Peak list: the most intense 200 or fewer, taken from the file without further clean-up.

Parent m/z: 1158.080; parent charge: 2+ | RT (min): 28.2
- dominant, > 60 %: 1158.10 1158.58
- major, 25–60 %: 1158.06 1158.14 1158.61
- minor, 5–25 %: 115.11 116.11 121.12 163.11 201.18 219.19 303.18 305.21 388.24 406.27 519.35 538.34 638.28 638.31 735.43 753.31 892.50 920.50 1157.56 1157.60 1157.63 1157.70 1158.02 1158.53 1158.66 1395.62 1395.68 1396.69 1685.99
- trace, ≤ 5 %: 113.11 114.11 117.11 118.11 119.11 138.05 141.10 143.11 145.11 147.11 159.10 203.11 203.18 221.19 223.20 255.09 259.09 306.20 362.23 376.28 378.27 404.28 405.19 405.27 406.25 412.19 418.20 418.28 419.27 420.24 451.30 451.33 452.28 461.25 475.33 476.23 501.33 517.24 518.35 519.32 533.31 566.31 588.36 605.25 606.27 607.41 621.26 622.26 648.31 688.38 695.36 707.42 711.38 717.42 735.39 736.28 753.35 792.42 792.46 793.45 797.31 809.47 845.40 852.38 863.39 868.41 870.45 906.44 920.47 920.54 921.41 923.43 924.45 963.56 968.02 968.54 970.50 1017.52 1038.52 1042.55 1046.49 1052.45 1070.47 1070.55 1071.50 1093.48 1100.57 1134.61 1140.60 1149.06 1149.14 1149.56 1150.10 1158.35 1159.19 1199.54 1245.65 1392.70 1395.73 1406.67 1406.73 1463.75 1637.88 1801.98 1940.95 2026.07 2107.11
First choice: [+304.2054]-TLSEGQPVEFAVDYGDAGR - 99%
Modifications: an iTRAQ 8-plex tag on the N-terminus; Explained intensity: 23%; Cleavages seen: 10 of 18; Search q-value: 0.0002; Protein's organism: Arachis hypogaea; Precursor neutral mass: 2314.145 Da; Order not shown by the fragments: T1-E4, G5-Q6, P7-V8, Y14-G15, A17-R19
Peak assignments: 113.11: reporter ion, 114.11: reporter ion, 115.11: reporter ion, 116.11: reporter ion, 117.11: reporter ion, 118.11: reporter ion, 119.11: reporter ion, 121.12: reporter ion, 303.18: y3, 305.21: whole tag, 378.27: a1, 418.20: y4, 501.33: b2-18, 588.36: b3-18, 621.26: y6-17, 638.28: y6, 707.42: a4, 717.42: b4-18, 735.43: b4, 736.28: y7-17, 753.31: y7, 753.35: y14-18^2, 852.38: y8, 892.50: a6, 920.50: b6, 923.43: y9, 1070.47: y10, 1149.06: parent-18^2, 1149.56: parent-18^2 M+1, 1199.54: y11, 1245.65: b9, 1392.70: b10, 1395.68: y13, 1396.69: y13 M+1, 1463.75: b11

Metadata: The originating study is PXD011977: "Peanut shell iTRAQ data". The biological source of the sample is Arachis hypogaea. Conditions of this sample: run type: fraction series; material: shell; extract: high-pH reversed-phase peptide fraction; itraq channels: mixed treatment conditions. The digest was prepared with trypsin. The instrument was TripleTOF 5600.